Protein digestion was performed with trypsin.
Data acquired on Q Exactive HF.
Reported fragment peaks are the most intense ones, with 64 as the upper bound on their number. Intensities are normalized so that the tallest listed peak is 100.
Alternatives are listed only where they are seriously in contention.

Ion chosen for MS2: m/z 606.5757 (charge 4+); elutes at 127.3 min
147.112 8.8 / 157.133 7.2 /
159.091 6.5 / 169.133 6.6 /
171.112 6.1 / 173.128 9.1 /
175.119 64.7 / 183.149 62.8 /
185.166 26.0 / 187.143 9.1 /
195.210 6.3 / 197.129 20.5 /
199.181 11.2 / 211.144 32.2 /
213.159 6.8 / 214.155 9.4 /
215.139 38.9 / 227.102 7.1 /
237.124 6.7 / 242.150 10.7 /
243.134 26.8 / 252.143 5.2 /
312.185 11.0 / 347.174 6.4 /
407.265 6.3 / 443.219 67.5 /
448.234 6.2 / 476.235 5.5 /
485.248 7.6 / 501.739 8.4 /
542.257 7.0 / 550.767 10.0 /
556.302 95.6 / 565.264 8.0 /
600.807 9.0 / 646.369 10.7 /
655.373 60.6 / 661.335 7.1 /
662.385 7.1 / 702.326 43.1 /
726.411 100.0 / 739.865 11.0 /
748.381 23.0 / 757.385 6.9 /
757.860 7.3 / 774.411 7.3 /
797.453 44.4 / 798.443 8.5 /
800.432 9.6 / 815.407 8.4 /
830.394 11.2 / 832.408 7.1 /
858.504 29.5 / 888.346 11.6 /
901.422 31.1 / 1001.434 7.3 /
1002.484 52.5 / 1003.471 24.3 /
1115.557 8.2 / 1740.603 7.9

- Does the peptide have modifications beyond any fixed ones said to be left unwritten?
  No modification to report.

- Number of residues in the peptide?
  Length: 21 residues.

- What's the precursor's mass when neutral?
  Taking the proton mass 1.00728 off the m/z and then multiplying by 4 gives 2422.274 Da.

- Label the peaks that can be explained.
  m/z 175.119: y1 +R
m/z 443.219: y3 +MH
m/z 556.302: y4 +L
m/z 655.373: y5 +V
m/z 726.411: y6 +A
m/z 797.453: y7 +A
m/z 662.385: y12 2+
m/z 242.150: b2 +QI
m/z 485.248: b8 2+
m/z 550.767: b9 2+ +M
m/z 757.385: b13 2+
m/z 476.235: b4-NH3
m/z 702.326: b6-NH3
m/z 815.407: b7-NH3
m/z 542.257: b9-NH3 2+
m/z 748.381: b13-H2O 2+
m/z 214.155: a2
m/z 171.112: int AV
m/z 185.166: int VL-CO
m/z 213.159: int VL
m/z 215.139: int EL-CO
m/z 227.102: int PE
m/z 243.134: int EL

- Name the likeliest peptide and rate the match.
  QINHPELHMVLSNLAAVLMHR
Confidence: near certain, 99%
Next best: nothing close